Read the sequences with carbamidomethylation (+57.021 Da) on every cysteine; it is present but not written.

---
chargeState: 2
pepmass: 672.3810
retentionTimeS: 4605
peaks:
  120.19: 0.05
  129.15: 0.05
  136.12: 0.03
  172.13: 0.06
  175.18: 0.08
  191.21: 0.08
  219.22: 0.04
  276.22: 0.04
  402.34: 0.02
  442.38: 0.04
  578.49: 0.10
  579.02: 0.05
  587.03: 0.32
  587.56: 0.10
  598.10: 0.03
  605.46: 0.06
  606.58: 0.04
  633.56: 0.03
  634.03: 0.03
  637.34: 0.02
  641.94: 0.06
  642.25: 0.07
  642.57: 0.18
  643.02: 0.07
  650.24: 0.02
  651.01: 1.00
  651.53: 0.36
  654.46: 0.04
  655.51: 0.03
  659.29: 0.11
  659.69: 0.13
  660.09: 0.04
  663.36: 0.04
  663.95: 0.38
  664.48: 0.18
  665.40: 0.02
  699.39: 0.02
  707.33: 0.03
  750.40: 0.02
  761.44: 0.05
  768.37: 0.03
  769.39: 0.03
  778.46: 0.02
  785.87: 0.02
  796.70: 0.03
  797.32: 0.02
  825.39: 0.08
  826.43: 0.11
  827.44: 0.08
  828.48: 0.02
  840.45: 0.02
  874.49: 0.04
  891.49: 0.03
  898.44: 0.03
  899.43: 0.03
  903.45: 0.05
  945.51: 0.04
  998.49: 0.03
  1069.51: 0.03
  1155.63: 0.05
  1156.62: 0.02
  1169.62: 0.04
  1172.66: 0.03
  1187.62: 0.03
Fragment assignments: y1 +R = 175.18; y5 = 664.48; y6 +N = 778.46; y7 +L = 891.49; y10 +PLA = 1172.66; y10++ = 587.03; b1 +(+43.01)-Q = 172.13; b10 = 1169.62; y7-NH3 = 874.49; y8-NH3 = 945.51; y10-NH3 = 1155.63; imm. Y = 136.12; y5 isotope = 665.40; y10-NH3 isotope = 1156.62
Rank 1: (+43.01)-QPLALNVAYRR
Confidence: 90%
PTMs: carbamylation on the N-terminus | Formula: C59H98N20O16 | Calculated mass: 1342.7470 Da | Precursor mass error: +0.4 ppm | Intensity explained: 19% | Cleavages seen: 5 of 10 | From protein: Interleukin enhancer-binding factor 2 (ILF2, Q12905) | Protein's organism: Homo sapiens | Order taken from the database: P2-A4, V7-R10

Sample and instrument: The sample was obtained from Homo sapiens. The protease used was trypsin. Acquired on Orbitrap Fusion Lumos with HCD. Fragments were measured at unit resolution, so match them within 0.5 m/z.